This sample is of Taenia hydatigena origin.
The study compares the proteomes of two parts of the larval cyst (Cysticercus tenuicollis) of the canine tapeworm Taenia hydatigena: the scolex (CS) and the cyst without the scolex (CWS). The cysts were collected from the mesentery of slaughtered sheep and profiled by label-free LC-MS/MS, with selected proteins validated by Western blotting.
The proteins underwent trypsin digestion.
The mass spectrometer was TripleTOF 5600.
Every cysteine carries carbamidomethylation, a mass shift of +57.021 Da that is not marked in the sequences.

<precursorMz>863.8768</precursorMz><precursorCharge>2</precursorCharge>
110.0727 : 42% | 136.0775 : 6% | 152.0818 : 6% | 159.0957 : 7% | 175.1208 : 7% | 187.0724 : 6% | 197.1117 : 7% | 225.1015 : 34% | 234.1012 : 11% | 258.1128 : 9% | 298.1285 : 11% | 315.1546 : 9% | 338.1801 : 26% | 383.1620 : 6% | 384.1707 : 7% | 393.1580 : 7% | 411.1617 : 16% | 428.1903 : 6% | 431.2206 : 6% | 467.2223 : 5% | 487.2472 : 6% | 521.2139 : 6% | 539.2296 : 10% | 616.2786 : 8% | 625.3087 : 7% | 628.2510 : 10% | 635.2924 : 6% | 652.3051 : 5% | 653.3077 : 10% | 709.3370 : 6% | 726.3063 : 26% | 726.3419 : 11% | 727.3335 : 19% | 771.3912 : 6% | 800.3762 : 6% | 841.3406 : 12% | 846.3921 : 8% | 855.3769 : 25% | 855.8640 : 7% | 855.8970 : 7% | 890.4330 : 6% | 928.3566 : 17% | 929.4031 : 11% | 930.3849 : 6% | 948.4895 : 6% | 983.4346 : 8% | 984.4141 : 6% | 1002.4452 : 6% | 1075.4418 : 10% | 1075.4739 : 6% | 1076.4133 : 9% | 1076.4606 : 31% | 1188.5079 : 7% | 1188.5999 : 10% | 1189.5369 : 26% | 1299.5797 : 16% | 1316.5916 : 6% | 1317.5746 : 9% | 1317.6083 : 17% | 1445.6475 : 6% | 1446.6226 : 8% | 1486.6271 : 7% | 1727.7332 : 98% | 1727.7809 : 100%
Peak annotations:
- immonium H, 110.0727
- immonium Y, 136.0775
- y1, 175.1208
- b2, 225.1015
- y2, 338.1801
- b4-18, 393.1580
- b4, 411.1617
- y3, 467.2223
- b5-18, 521.2139
- b5, 539.2296
- b6, 652.3051
- y6, 841.3406
- precursor-17^2, 855.3769
- b9-18, 983.4346
- b9-17, 984.4141
- y8, 1075.4418
- y10-17, 1299.5797
- y10, 1316.5916
- y11, 1445.6475
Candidates, best first:
#1 HSGEQLFSDVCEYR (high)
Chemical formula: C73H107N21O26S; Mass error: -1.5 ppm; Matched intensity: 29%; Bond coverage: 9 of 13; From protein: Hillarin (TcWFU_004277, A0ABR4QQT5); Residues whose order the peaks leave open: H1-S2, F7-S8, D9-C11